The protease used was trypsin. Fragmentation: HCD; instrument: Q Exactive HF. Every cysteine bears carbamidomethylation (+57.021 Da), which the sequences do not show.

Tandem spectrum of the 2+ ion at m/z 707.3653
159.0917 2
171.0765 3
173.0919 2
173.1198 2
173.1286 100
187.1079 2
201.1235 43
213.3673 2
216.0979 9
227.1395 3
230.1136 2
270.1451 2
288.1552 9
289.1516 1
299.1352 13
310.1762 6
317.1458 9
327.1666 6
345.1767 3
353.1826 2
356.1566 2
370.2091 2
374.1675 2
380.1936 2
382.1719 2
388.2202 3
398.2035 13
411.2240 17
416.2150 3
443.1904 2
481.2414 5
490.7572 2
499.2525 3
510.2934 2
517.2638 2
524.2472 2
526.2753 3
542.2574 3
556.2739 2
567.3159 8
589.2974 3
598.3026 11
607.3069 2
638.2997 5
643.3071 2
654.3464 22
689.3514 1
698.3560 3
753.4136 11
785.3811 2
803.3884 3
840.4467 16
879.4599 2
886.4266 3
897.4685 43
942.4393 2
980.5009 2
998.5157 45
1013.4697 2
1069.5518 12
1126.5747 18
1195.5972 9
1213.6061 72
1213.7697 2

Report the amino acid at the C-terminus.
The residue is lysine (K).

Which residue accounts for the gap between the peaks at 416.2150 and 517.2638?
Measured gap 101.0488 versus residue mass 101.0477: a match to threonine (T).

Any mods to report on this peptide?
Nope.

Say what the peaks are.
310.1762 is y2 +YK | 411.2240 is y3 +T | 510.2934 is y4 +V | 567.3159 is y5 +G | 654.3464 is y6 +S | 753.4136 is y7 +V | 840.4467 is y8 +S | 897.4685 is y9 +G | 998.5157 is y10 +T | 1069.5518 is y11 +A | 1126.5747 is y12 +G | 1213.6061 is y13 +S | 607.3069 is y13++ | 201.1235 is b2 +TV | 288.1552 is b3 +S | 345.1767 is b4 +G | 416.2150 is b5 +A | 517.2638 is b6 +T | 879.4599 is y9-H2O | 980.5009 is y10-H2O | 490.7572 is y10-H2O++ | 526.2753 is y11-H2O++ | 1195.5972 is y13-H2O | 598.3026 is y13-H2O++ | 270.1451 is b3-H2O | 327.1666 is b4-H2O | 398.2035 is b5-H2O | 499.2525 is b6-H2O | 556.2739 is b7-H2O | 643.3071 is b8-H2O | 886.4266 is b11-H2O | 173.1286 is a2 | 388.2202 is a5 | 698.3560 is parent-H2O++ | 173.0919 is int. AT | 187.1079 is int. VS | 216.0979 is int. SGA | 230.1136 is int. GAT | 317.1458 is int. SGAT

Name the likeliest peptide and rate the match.
TVSGATGSVSGVTYK - 99%

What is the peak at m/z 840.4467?
The ion observed at m/z 840.4467 is y8. It represents the last 8 residues (SVSGVTYK), charge 1+.

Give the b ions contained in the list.
b2, b3, b4, b5 and b6.

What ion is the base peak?
The peak at m/z 173.1286 is assigned to a2, which represents the first 2 residues (TV), charge 1+, minus CO.

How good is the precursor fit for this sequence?
The theoretical value, m/z 707.3646, yields a relative error of +0.9 ppm.